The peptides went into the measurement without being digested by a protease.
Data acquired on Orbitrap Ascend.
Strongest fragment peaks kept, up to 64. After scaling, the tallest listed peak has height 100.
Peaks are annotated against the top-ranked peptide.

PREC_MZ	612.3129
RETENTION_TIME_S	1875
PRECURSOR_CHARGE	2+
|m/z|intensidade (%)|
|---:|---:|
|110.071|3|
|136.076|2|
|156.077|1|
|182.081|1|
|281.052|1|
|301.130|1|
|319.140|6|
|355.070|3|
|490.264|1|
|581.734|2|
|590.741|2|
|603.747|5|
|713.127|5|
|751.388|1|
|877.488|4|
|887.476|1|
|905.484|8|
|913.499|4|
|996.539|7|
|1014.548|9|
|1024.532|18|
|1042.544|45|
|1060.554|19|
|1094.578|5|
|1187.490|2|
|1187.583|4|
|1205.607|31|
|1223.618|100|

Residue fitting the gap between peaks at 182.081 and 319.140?
The residue matching the gap of 137.059 is histidine (H), residue mass 137.059.

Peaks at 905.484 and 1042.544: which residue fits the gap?
Between the peaks lies a gap of 137.060, matching histidine (H), for which the residue mass is 137.059.

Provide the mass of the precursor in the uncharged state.
1222.611 Da = 2 × (m/z − 1.00728).

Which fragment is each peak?
182.08 y1 | 319.14 y2 | 751.39 y5 | 1094.58 y8 | 905.48 b7 | 1042.54 b8 | 301.13 y2-H2O | 887.48 b7-H2O | 1024.53 b8-H2O | 877.49 a7 | 1014.55 a8 | 1223.62 prec | 110.07 imm H | 136.08 imm Y

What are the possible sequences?
1) ETNKRYLHY	99%

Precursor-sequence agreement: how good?
The expected m/z is 612.3120, making the error +1.5 ppm.

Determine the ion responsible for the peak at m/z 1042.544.
m/z 1042.544 is identified as b8, representing the first 8 residues (ETNKRYLH), charge 1+.